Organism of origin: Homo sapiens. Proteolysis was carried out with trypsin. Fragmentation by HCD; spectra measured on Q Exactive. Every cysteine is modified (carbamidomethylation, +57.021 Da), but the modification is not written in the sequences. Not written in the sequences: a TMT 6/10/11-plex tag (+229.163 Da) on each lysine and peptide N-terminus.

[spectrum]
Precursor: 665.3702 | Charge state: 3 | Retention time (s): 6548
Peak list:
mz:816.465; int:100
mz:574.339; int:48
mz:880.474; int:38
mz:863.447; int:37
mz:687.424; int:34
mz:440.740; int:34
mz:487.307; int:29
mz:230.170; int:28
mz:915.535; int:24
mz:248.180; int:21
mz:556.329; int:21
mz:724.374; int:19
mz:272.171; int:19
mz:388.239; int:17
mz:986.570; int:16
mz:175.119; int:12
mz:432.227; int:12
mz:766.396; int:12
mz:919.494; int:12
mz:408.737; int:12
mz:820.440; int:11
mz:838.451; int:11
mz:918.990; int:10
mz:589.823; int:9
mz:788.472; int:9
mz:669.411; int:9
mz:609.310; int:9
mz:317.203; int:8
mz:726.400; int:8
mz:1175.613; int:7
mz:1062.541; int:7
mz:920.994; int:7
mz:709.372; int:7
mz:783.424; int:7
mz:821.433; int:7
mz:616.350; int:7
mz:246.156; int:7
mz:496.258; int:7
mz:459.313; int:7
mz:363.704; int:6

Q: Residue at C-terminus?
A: It is arginine (R).

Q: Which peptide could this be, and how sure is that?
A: SAVSLEVAQPGPSNRPR (confidence 0.99)

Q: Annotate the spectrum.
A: y1 175.119, tag ion 230.170, y2 272.171, b1 317.203, y6 2+ 363.704, b2 388.239, y8-NH3 2+ 432.227, y8 2+ 440.740, a3 459.313, b3 487.307, y9-NH3 2+ 496.258, b4-H2O 556.329, b4 574.339, y11 2+ 589.823, internal PGPSNR 609.310, b5-H2O 669.411, b5 687.424, y6-NH3 709.372, y6 726.400, y7-NH3 766.396, y7 783.424, a6 788.472, b6 816.465, y8-NH3 863.447, y8 880.474, b7 915.535, b8 986.570, y10-NH3 1062.541

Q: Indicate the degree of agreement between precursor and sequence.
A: We calculate m/z 665.3709, so the error is -1.0 ppm.

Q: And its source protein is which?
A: Basement membrane-specific heparan sulfate proteoglycan core protein (HSPG2, P98160), residues 1507 to 1523.